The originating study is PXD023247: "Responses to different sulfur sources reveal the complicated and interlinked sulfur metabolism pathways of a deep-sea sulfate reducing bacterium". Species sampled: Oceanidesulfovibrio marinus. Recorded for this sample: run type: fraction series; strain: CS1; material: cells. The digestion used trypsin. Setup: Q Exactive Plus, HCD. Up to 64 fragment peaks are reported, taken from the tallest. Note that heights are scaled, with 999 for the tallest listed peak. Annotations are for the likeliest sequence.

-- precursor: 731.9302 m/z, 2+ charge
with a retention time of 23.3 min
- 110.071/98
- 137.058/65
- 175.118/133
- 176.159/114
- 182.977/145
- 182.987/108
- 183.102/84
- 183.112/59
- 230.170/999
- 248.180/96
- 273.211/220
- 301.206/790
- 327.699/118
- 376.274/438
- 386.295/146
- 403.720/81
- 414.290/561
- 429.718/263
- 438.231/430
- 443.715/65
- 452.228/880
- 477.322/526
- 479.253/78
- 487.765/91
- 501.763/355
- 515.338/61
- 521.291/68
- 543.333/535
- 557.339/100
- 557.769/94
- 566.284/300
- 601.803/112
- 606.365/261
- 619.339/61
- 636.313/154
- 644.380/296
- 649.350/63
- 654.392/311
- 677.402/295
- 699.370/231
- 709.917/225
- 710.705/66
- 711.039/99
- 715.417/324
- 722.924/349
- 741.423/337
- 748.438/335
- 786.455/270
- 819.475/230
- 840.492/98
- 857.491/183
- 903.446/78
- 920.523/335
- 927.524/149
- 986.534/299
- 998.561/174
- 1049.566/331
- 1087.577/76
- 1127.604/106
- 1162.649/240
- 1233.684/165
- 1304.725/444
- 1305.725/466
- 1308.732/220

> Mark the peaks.
376.274 -> y1 | 477.322 -> y2 | 606.365 -> y3 | 677.402 -> y4 | 748.438 -> y5 | 819.475 -> y6 | 920.523 -> y7 | 1049.566 -> y8 | 1162.649 -> y9 | 301.206 -> b1 | 414.290 -> b2 | 543.333 -> b3 | 644.380 -> b4 | 715.417 -> b5 | 786.455 -> b6 | 857.491 -> b7 | 986.534 -> b8 | 1087.577 -> b9 | 273.211 -> a1 | 386.295 -> a2 | 515.338 -> a3 | 722.924 -> parent-H2O(2+) | 230.170 -> cleaved tag

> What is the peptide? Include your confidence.
[TMT6plex]-AIETAAAETK[TMT6plex] (high)

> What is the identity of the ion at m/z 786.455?
Identity of m/z 786.455: b6 - the first 6 residues (AIETAA), charge 1+.